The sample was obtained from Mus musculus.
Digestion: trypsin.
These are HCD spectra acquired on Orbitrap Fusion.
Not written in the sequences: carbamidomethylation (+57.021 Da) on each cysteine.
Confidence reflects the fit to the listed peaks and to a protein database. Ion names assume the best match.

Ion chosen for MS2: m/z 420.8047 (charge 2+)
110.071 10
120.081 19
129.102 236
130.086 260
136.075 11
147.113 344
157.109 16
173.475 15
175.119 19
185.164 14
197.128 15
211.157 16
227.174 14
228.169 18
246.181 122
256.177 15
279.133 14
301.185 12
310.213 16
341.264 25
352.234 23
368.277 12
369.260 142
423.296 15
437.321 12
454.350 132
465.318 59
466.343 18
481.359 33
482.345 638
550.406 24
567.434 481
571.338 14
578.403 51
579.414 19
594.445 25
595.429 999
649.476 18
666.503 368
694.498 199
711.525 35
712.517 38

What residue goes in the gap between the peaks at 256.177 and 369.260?
Here the gap is 113.083, a match for leucine or isoleucine (L/I) with its residue mass of 113.084.

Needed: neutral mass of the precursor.
839.595 Da. Working: subtract the proton mass 1.00728 from the m/z, then multiply by 2.

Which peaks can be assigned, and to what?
[(129.10, "y1-H2O"), (130.09, "y1-NH3"), (147.11, "y1"), (227.17, "internal IL"), (228.17, "y2-H2O"), (246.18, "y2"), (256.18, "b2"), (341.26, "a3"), (352.23, "b3-NH3"), (369.26, "b3"), (454.35, "a4"), (465.32, "b4-NH3"), (482.35, "b4"), (567.43, "a5"), (578.40, "b5-NH3"), (595.43, "b5"), (666.50, "a6"), (694.50, "b6")]

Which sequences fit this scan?
RVILLVK (0.99)

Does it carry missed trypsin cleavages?
1 found, after R1.